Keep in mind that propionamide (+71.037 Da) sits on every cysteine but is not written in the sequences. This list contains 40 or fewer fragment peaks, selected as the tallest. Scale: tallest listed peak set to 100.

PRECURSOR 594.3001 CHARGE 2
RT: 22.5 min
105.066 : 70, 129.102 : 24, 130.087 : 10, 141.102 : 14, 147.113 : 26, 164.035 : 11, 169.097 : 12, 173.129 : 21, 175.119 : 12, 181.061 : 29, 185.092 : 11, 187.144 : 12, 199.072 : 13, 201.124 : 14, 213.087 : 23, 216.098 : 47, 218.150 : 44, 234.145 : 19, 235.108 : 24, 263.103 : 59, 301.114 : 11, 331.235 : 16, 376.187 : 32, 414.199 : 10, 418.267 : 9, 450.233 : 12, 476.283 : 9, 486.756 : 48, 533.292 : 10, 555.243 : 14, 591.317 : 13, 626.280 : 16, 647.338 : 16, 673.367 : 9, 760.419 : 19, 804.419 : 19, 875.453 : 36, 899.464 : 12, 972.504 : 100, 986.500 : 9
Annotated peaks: 129.10 -> y1-H2O, 130.09 -> y1-NH3, 147.11 -> y1, 199.07 -> b2-NH3, 216.10 -> b2, 234.15 -> y2, 301.11 -> internal-NDA, 414.20 -> internal-INDA, 418.27 -> y4, 486.76 -> y9(2+), 533.29 -> y5, 555.24 -> internal-PDIND, 626.28 -> internal-PDINDA, 647.34 -> y6, 760.42 -> y7, 875.45 -> y8, 972.50 -> y9
Proposed peptide: SQPDINDAISK, probability 0.99
Error: +2.2 ppm | Matched intensity: 47% | Backbone bonds with an ion: 8 of 10 | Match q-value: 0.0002 | Observed mass: 1186.586 Da

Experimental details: Peptides were produced with trypsin as the protease. The instrument in this experiment was Q Exactive.